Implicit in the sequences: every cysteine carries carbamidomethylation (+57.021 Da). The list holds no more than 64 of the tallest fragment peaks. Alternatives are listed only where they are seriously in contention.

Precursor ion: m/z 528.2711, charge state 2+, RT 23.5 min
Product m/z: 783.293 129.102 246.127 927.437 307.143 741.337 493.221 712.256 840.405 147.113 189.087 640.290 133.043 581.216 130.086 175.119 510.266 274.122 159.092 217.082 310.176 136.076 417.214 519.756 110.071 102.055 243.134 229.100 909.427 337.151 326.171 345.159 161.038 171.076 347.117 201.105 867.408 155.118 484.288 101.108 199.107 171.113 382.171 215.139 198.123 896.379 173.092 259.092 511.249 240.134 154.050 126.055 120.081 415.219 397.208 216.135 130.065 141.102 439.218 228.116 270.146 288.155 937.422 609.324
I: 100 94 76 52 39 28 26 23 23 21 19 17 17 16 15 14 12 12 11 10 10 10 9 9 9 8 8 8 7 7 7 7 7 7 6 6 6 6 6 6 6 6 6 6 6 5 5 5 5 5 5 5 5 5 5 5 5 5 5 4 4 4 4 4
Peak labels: y1+ (147.11) | y2+ (307.14) | y3+ (493.22) | y4+ (640.29) | y5+ (741.34) | y6+ (840.41) | y7+ (927.44) | b2+ (216.14) | b7+ (909.43) | y1-H2O+ (129.10) | y1-NH3+ (130.09) | b2-H2O+ (198.12) | b2-NH3+ (199.11) | a1+ (101.11) | p-NH3++ (519.76) | internal SVT-H2O (270.15) | internal SVT (288.16) | immonium F (120.08) | immonium C(cam) (133.04) | immonium W (159.09)
Putative IDs:
1. KSVTFWCK - very high, 99%
Modifications: only the fixed ones | Chemical formula: C49H74N12O12S | Error: +0.6 ppm | Intensity explained: 44% | Bonds covered: 7 of 7 | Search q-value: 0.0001 | Protein: Titin (TTN, Q8WZ42) | Stretches of unproven order: none
Further peaks fit a co-eluting peptide: CIAMCMDR (2+, m/z 528.71): y1+ (175.12) | b2+ (274.12) | b3+ (345.16) | y4+ (581.22) | y5+ (712.26) | y6+ (783.29) | y7+ (896.38)

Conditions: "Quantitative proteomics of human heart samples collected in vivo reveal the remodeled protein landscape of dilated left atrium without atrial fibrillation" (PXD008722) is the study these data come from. Species of origin: Homo sapiens. Conditions of this sample: material: right atrium biopsy; clinical group: mitral valve regurgitation; fraction: 5. Digestion: trypsin. MS instrument: Q Exactive | fragmentation: HCD.